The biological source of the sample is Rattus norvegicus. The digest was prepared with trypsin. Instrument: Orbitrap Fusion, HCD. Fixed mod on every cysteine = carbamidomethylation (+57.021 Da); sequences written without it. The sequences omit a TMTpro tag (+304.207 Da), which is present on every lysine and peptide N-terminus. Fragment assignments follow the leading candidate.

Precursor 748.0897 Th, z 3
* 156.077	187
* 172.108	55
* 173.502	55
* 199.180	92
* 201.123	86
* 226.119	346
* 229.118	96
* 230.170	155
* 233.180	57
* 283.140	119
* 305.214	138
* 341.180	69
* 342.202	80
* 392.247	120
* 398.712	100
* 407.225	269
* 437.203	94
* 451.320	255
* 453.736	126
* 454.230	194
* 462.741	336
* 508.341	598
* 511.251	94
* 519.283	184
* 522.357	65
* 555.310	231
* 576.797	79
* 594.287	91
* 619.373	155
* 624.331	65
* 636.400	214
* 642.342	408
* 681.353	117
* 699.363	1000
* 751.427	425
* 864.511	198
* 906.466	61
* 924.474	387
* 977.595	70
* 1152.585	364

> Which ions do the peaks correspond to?
451.32 (y1) | 508.34 (y2) | 636.40 (y3) | 751.43 (y4) | 864.51 (y5) | 977.60 (y6) | 392.25 (b1) | 555.31 (b2) | 642.34 (b3) | 699.36 (b4) | 924.47 (b6) | 1152.59 (b8) | 619.37 (y3-NH3) | 624.33 (b3-H2O) | 681.35 (b4-H2O) | 906.47 (b6-H2O) | 201.12 (internal-ID-CO) | 226.12 (internal-PQ) | 229.12 (internal-ID) | 283.14 (internal-GPQ) | 342.20 (internal-IDI) | 454.23 (internal-PQID) | 305.21 (cleaved tag)

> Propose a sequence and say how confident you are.
SYSGPQIDILIDQGK (99%)

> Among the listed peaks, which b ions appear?
b1, b2, b3, b4, b6 and b8.

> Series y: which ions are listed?
y1, y2, y3, y4, y5 and y6.

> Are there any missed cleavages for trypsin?
Missed cleavages: none.

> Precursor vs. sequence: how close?
The error is -1.3 ppm relative to the theoretical m/z of 748.0907.